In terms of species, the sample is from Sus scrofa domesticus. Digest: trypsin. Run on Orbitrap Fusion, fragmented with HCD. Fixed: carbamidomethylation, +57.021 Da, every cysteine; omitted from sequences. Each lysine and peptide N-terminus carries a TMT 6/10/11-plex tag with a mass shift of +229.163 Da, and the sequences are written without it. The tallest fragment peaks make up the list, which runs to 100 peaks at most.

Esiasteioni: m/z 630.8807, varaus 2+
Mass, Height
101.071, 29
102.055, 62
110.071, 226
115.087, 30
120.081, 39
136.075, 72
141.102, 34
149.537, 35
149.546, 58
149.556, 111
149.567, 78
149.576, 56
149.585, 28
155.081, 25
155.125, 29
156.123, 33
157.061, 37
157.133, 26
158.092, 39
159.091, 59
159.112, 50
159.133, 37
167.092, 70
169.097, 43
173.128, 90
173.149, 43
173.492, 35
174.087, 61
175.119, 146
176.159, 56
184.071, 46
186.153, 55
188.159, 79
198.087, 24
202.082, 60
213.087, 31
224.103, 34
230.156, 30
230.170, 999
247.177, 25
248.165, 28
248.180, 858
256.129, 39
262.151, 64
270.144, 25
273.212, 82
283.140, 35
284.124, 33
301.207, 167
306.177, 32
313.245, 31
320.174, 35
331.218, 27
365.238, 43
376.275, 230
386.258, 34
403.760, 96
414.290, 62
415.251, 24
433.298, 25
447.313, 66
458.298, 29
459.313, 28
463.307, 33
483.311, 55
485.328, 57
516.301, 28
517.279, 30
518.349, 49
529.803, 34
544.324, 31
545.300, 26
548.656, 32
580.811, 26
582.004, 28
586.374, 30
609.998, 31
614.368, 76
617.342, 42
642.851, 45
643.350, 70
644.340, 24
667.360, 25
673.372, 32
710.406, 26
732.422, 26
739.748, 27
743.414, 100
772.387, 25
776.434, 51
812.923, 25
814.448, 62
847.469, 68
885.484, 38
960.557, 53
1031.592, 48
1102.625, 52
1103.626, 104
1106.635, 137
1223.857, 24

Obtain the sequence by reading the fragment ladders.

The precursor appears at m/z 630.8807 with charge 2+; its neutral mass is 1259.747 Da.

The y series is read from the C-terminus and starts from water plus a proton (19.018):
y1 376.275: +357.257 = K(+229.16)
y2 447.313: +71.038 = A
y3 518.349: +71.036 = A
y5 776.434: +258.085 = a gap consistent with E + E
y6 847.469: +71.035 = A
y7 960.557: +113.088 = L/I
The last y ion falls 300.20 short of MH+, which corresponds to A with the terminal +229.16

b ions read from the N-terminal end; the starting point is a proton (1.007):
b1 301.207: +300.200 = A with the terminal +229.16
b2 414.290: +113.083 = L/I
b3 485.328: +71.038 = A
b4 614.368: +129.040 = E
b5 743.414: +129.046 = E
b6 814.448: +71.034 = A
b7 885.484: +71.036 = A
Delta mass, final b ion to full peptide (MH+ minus water): 357.26 = K(+229.16)

The spectrum is assigned to ALAEEAAK, calculated mass 1259.749 Da. Telling L from I takes more than these masses.

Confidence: high, 99%
Peak identities: y1 = 376.275, y2 = 447.313, y3 = 518.349, y5 = 776.434, y6 = 847.469, y7 = 960.557, b1 = 301.207, b2 = 414.290, b3 = 485.328, b4 = 614.368, b5 = 743.414, b6 = 814.448, b7 = 885.484, a1 = 273.212, a4 = 586.374, Imm-E = 102.055, intact tag = 230.170